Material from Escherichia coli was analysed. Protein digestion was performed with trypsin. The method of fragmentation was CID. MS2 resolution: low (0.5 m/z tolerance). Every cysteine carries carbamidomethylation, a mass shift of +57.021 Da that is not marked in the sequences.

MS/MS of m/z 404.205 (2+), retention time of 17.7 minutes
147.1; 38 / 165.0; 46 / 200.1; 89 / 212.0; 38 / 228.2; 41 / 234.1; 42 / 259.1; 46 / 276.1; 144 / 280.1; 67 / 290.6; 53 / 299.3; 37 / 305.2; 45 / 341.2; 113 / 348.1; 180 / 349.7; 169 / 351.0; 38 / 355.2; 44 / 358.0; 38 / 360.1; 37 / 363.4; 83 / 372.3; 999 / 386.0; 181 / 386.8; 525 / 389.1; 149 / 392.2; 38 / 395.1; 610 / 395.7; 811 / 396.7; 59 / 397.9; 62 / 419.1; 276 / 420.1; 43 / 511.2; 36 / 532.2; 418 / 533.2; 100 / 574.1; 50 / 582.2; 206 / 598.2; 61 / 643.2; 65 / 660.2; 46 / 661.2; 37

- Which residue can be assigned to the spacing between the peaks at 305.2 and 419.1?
  They sit 113.9 apart, and that matches asparagine (N) (residue mass 114.0).

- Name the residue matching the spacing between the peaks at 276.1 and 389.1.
  The separation is 113.0, consistent with leucine or isoleucine (L/I) at residue mass 113.1.

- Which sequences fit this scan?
  M(ox)QINASK - 99%

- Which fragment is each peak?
  y1 (147.1), y2 (234.1), y3 (305.2), y4 (419.1), y5 (532.2), y6 (660.2), b2 (276.1), b3 (389.1), b5 (574.1), b6 (661.2), b2-NH3 (259.1), b6-H2O (643.2), parent-H2O²⁺ (395.1), y4 M+1 (420.1), y5 M+1 (533.2)